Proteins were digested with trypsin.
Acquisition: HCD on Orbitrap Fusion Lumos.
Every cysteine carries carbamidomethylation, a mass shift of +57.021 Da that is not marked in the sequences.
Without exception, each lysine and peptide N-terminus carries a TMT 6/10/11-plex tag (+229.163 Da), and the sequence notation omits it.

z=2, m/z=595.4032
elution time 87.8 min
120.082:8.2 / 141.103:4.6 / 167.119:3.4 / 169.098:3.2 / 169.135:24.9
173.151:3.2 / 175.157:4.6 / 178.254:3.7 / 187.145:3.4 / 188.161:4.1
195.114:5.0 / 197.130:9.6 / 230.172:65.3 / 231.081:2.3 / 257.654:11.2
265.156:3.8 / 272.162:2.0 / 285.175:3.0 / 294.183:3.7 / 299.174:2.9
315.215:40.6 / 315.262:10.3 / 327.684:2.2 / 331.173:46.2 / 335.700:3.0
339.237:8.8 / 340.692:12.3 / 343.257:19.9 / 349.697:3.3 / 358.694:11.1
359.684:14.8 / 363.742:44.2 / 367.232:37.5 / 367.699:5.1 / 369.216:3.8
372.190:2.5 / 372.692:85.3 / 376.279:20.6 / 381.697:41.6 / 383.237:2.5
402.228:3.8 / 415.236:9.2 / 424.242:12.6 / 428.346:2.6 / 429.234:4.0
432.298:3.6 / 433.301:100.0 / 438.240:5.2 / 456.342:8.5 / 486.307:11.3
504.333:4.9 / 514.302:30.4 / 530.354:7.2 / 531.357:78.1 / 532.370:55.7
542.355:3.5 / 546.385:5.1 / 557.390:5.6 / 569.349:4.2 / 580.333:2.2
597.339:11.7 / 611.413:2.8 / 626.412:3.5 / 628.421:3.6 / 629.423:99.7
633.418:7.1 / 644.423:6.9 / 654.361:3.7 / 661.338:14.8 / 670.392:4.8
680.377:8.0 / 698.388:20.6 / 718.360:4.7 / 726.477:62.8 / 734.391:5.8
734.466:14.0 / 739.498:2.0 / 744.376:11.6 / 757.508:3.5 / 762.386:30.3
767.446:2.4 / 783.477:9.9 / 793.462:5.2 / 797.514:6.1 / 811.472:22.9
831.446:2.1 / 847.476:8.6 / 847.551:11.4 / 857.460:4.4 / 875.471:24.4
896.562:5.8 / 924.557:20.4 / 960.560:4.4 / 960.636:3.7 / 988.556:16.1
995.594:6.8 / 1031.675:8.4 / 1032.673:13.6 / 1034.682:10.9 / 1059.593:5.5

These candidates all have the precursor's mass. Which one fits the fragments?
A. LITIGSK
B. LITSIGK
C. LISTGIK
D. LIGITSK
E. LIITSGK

The peptide is LITSIGK (B). b and y ions matched: 7 for A, 11 for B, 7 for C, 5 for D and 7 for E.

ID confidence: 99%
Peaks accounted for:
376.279	y1
433.301	y2
546.385	y3
633.418	y4
734.466	y5
847.551	y6
343.257	b1
456.342	b2
557.390	b3
644.423	b4
757.508	b5
626.412	b4-H2O
739.498	b5-H2O
315.262	a1
428.346	a2
230.172	intact tag
Further peaks fit a co-eluting peptide: HFM(ox)TLLAPPVGK (3+), giving b2 514.302, y3 532.370, y4 629.423, b3 661.338, y5 726.477, b4 762.386, y6 797.514, b5 875.471, b6 988.556, b7 1059.593